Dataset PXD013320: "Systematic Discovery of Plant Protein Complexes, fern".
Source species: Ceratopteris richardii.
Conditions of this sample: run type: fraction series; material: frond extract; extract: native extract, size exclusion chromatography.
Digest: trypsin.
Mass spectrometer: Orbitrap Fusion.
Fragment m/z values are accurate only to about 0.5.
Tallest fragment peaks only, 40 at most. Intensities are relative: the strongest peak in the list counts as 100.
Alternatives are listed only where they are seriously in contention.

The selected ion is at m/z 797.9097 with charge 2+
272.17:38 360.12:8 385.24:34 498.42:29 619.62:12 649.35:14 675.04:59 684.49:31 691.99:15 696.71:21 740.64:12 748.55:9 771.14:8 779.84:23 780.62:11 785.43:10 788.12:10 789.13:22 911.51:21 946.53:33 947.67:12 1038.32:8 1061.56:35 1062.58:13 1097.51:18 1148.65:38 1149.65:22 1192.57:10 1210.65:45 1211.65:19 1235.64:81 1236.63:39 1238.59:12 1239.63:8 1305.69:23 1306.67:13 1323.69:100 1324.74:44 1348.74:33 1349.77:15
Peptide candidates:
- VFISSDFDGELLPR	almost certain
Elemental formula: C73H111N17O23
Theoretical neutral mass: 1593.8039 Da
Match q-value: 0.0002
Protein match: Histidine kinase/HSP90-like ATPase domain-containing protein (KP509_31G021500, A0A8T2QW36)
Protein positions: 438-451
Order taken from the database: F7-D8, G9-E10, P13-R14
Fragment ions: 272.17 = y2, 360.12 = b3, 385.24 = y3, 498.42 = y4, 649.35 = b6, 675.04 = y12(2+), 684.49 = y6, 748.55 = y13(2+), 789.13 = precursor-H2O(2+), 911.51 = b8, 946.53 = y8, 947.67 = y8 isotope, 1061.56 = y9, 1062.58 = y9 isotope, 1097.51 = b10, 1148.65 = y10, 1149.65 = y10 isotope, 1192.57 = b11-H2O, 1210.65 = b11, 1211.65 = b11 isotope, 1235.64 = y11, 1236.63 = y11 isotope, 1305.69 = b12-H2O, 1306.67 = b12-H2O isotope, 1323.69 = b12, 1324.74 = b12 isotope, 1348.74 = y12, 1349.77 = y12 isotope